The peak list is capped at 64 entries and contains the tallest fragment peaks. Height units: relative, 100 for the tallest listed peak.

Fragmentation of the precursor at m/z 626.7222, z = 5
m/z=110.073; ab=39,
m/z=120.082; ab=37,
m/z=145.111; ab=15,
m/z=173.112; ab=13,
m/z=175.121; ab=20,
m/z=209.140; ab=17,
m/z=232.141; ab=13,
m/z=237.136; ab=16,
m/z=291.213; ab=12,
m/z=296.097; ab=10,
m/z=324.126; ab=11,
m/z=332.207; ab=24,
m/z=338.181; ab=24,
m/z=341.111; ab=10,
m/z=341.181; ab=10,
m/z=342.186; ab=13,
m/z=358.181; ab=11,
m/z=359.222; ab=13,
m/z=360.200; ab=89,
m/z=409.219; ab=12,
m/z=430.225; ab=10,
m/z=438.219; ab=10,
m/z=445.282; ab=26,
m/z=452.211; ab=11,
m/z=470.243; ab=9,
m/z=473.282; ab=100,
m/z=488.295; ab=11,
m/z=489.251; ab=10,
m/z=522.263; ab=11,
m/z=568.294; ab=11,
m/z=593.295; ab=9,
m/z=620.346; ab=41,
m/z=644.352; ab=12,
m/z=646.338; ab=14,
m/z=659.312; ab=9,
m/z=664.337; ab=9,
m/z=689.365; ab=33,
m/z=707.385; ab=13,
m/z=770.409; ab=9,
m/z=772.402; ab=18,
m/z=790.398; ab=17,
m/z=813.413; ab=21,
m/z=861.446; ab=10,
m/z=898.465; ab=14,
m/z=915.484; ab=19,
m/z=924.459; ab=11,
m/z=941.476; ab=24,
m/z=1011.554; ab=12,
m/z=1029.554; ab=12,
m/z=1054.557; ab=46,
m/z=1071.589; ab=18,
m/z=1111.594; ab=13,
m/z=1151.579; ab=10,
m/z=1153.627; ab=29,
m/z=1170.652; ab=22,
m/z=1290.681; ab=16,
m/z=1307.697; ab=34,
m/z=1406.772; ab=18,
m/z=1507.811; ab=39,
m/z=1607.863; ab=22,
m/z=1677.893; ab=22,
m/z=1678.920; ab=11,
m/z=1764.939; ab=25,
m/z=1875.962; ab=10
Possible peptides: {"(+144.10)-SQIFSTAEDNQSAVTVHVLQGERELAR": 0.99}
Elemental formula: C130[13C]3H217N40[15N]O46 | Theoretical neutral mass: 3128.5972 Da | Precursor error: -7.2 ppm | Backbone bonds with an ion: 13 of 26 | Source protein: Chaperone protein DnaK (dnaK, B5ENA3) | Protein's organism: Acidithiobacillus ferrooxidans
Matched peaks: [(110.073, "Imm-H"), (120.082, "Imm-F"), (175.121, "y1"), (209.140, "int(VH-28)"), (232.141, "b1"), (237.136, "int(VH)"), (332.207, "a2"), (338.181, "int(TVH)"), (342.186, "b2-18"), (360.200, "b2"), (445.282, "a3"), (473.282, "b3"), (620.346, "b4"), (689.365, "b5-18"), (707.385, "b5"), (813.413, "y7-17"), (861.446, "b7-18"), (924.459, "b24^3"), (941.476, "y8-17"), (1054.557, "y9-17"), (1071.589, "y9"), (1153.627, "y10-17"), (1170.652, "y10"), (1290.681, "y11-17"), (1307.697, "y11"), (1406.772, "y12"), (1507.811, "y13"), (1764.939, "y16")]

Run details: Biological source: Acidithiobacillus ferrooxidans ATCC 53993. The study asks how the biomining acidophile Acidithiobacillus ferrooxidans ATCC 53993 copes with high cadmium concentrations. Cells grown without cadmium, cells adapted to 100 mM CdSO4 and cells given a 60 min shock in 75 mM CdSO4 were compared by iTRAQ 4-plex quantitative proteomics. The three labelled samples were pooled into one mix, which was injected three times as technical replicates. Cells washed, sonicated; proteins precipitated, reduced (TCEP), alkylated (MMTS), trypsin-digested, iTRAQ 4-plex labelled (114 control, 115 adapted 100 mM CdSO4, 116 75 mM CdSO4 shock), pooled; nanoLC C18 250 min gradient, TripleTOF 5600 IDA. Sample conditions: strain: ATCC 53993; material: cells; itraq mix: control (114), adapted to 100 mM CdSO4 (115), 60 min shock in 75 mM CdSO4 (116). The enzyme used for digestion was trypsin. Instrument: TripleTOF 5600.